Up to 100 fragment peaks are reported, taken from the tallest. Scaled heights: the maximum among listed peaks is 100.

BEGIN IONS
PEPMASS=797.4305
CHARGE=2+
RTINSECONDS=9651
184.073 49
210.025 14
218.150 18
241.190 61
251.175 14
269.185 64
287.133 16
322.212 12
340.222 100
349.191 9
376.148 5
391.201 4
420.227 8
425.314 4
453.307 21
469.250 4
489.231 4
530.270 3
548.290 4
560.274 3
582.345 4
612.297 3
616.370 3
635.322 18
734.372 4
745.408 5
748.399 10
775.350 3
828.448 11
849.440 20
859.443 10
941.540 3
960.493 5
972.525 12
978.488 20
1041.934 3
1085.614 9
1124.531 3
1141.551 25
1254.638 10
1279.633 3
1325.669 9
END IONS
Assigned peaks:
ion	m/z
y2 +KA	218.15
y3 +M	349.19
y4 +A	420.23
y5 +Q	548.29
y6 +S	635.32
y7 +I	748.40
y8 +T	849.44
y9 +E	978.49
y10 +Y	1141.55
y11 +L	1254.64
y12 +A	1325.67
b2 +[Acetyl]-LL	269.19
b3 +A	340.22
b4 +L	453.31
b5 +Y	616.37
b6 +E	745.41
y9-H2O	960.49
y10-NH3	1124.53
b2-H2O	251.18
b3-H2O	322.21
b7-H2O	828.45
b8-H2O	941.54
a2	241.19
a4	425.31
int. SQA	287.13
Rank 1: [Acetyl]-LLALYETISQAMKA (confidence 85%)
PTMs: acetylation on the N-terminus
Mass error: -1.2 ppm
Explained intensity: 77%
Bond coverage: 11 of 13
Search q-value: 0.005
Measured neutral mass: 1592.846 Da

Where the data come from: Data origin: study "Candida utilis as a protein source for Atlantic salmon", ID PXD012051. The specimen is from Salmo salar. The digestion used trypsin. Acquisition was done on Q Exactive.